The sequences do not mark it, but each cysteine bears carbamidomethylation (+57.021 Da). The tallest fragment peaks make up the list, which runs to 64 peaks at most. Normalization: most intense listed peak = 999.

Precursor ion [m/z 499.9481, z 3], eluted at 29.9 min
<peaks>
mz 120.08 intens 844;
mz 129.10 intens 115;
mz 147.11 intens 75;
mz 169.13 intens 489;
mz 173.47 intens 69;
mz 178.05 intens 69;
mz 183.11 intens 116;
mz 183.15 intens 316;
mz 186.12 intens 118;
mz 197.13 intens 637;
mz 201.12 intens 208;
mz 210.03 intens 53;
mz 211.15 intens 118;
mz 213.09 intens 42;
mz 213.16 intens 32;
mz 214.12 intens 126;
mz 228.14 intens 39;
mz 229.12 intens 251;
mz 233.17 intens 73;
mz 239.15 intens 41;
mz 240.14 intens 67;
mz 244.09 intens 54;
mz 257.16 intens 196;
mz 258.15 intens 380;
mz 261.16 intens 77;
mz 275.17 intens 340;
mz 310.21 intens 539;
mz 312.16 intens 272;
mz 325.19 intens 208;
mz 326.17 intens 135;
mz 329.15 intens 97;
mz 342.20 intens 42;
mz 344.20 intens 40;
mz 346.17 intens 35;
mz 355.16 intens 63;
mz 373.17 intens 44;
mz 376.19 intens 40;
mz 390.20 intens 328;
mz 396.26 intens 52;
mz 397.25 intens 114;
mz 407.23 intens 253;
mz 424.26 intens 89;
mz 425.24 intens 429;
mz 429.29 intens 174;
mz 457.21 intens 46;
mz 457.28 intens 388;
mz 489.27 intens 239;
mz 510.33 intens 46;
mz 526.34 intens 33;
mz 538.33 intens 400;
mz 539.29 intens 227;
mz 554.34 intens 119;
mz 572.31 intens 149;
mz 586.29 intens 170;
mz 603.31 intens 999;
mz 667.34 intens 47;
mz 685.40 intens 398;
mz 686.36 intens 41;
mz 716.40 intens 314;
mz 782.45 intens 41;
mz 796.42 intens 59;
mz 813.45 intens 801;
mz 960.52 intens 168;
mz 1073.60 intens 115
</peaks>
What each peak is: immonium F = 120.08 | y1-H2O = 129.10 | y1 = 147.11 | int. PV-CO = 169.13 | int. PI-CO = 183.15 | int. NV-CO = 186.12 | int. PV = 197.13 | a2 = 201.12 | int. PI = 211.15 | int. DP = 213.09 | int. VL = 213.16 | int. NV = 214.12 | int. IN = 228.14 | b2 = 229.12 | int. LF-CO = 233.17 | int. DQ = 244.09 | y2-H2O = 257.16 | y2-NH3 = 258.15 | int. LF = 261.16 | y2 = 275.17 | int. PVL = 310.21 | int. DPV = 312.16 | int. PIN = 325.19 | b3 = 326.17 | int. NVD = 329.15 | y3-NH3 = 373.17 | y3 = 390.20 | a4 = 397.25 | y7++ = 407.23 | int. PINV = 424.26 | b4 = 425.24 | int. NVDQ = 457.21 | int. PVLF = 457.28 | y4 = 489.27 | a5 = 510.33 | b5 = 538.33 | int. PINVD = 539.29 | int. PVLFP = 554.34 | y5-NH3 = 586.29 | y5 = 603.31 | int. PINVDQ = 667.34 | b6 = 685.40 | y6 = 716.40 | b7 = 782.45 | y7-NH3 = 796.42 | y7 = 813.45 | y8 = 960.52 | y9 = 1073.60
Candidates: {"IDPVLFPINVDQK": 0.99}
Elemental formula: C70H112N16O20
Intensity explained: 91%
Cleavages seen: 11 of 12
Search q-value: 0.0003
Termini: one end was not made by the enzyme
Residues the ladder does not order: I1-D2

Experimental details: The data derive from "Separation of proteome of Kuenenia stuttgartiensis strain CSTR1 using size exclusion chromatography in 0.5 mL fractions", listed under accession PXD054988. Sample organism: Candidatus Kuenenia stuttgartensis. Recorded for this sample: run type: fraction series; strain: CSTR1; material: cell extract; extract: size exclusion fraction F17 (0.5 mL); fraction: F17. Digestion: trypsin. MS instrument: Orbitrap Fusion | fragmentation: HCD.